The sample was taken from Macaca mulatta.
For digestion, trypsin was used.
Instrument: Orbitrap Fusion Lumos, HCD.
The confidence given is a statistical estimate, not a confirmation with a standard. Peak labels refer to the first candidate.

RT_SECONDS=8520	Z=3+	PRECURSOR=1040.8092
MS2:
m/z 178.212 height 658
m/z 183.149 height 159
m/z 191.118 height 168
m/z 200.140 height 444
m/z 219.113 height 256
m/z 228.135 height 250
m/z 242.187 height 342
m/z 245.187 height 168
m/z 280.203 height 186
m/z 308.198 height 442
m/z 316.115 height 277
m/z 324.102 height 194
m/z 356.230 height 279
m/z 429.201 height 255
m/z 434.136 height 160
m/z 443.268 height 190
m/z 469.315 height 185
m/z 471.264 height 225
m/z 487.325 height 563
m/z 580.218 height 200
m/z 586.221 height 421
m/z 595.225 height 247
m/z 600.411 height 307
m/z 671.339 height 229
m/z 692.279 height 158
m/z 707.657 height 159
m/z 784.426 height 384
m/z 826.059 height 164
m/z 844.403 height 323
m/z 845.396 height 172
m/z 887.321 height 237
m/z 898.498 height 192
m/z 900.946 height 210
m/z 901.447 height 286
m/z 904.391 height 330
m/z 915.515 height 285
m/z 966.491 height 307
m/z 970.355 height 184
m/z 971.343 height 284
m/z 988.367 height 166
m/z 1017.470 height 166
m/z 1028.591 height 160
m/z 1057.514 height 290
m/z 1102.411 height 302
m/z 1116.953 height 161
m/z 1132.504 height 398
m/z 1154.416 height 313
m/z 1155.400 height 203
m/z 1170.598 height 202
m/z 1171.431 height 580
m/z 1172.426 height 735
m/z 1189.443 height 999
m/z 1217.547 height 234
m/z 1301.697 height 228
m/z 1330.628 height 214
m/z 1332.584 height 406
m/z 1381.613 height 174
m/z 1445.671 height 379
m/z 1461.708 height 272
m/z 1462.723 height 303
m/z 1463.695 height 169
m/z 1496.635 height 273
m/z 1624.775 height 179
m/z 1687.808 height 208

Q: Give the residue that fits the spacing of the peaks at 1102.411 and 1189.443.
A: Subtraction gives 87.032, which matches the residue mass of serine (S) (87.032).

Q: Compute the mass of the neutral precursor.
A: 3119.406 Da, the result of (m/z minus 1.00728) times 3.

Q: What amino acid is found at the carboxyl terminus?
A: Leucine or isoleucine, written L/I.

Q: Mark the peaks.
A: b10 (1189.443), b10-NH3 (1172.426), b10-H2O (1171.431), y4 (487.325), int NI-CO (200.140), int PPL (308.198), int LK (242.187), y17 2+ (966.491), y5 (600.411), b9 (1102.411), y8 (915.515), b8-NH3 (971.343), int LKN (356.230), int DAE (316.115), b13 (1496.635), b2 (219.113), int EIDA (429.201), int NI (228.135), b7 (887.321), y12 (1301.697), int PPLY (471.264), b5 (580.218), int YC[Carbamidomethyl] (324.102), y8-NH3 (898.498), y4-H2O (469.315), b8-H2O (970.355), y14 (1624.775), b24 2+ (1381.613), y2 (245.187), a2 (191.118), b8 (988.367), int C[Carbamidomethyl]GSE (434.136), y9 (1028.591)

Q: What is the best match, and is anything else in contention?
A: FASNC[Carbamidomethyl]C[Carbamidomethyl]FTNSPPLYC[Carbamidomethyl]GSEIDAELKNIL 99%

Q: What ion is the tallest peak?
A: m/z 1189.443 = b10; the first 10 residues (FASNCCFTNS), charge 1+.

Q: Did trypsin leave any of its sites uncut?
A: Missed cleavages: 1; C-terminal to K24.